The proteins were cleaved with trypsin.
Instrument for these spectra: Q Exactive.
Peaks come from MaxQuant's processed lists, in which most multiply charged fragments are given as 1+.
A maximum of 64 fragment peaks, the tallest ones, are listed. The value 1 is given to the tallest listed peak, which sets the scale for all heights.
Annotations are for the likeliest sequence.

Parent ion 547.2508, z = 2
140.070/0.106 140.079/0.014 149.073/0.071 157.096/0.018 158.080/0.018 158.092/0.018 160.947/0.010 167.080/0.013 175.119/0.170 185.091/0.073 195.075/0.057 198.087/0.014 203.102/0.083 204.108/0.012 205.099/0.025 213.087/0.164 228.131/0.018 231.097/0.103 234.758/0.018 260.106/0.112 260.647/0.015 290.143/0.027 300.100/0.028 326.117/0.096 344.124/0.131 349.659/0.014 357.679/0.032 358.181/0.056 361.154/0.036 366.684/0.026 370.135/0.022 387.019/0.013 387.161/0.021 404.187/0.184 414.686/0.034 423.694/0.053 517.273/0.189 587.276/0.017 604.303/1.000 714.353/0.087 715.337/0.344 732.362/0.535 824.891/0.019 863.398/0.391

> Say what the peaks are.
ion	m/z
y1 +R	175.119
y2 +D	290.143
y3 +N	404.187
y4 +L	517.273
y5 +S	604.303
y6 +Q	732.362
y6++	366.684
y7 +M	863.398
b2 +ET	231.097
y1-NH3	158.092
y3-NH3	387.161
y5-NH3	587.276
y6-H2O	714.353
y6-NH3	715.337
y6-H2O++	357.679
y7-NH3++	423.694
b2-H2O	213.087
b3-H2O	344.124
a2	203.102
internal-LN	228.131
internal-MQ	260.106
internal-TMQ	361.154
a2 iso1	204.108

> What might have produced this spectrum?
ETMQSLNDR
Chance of being right: 0.99
Other contenders: none in contention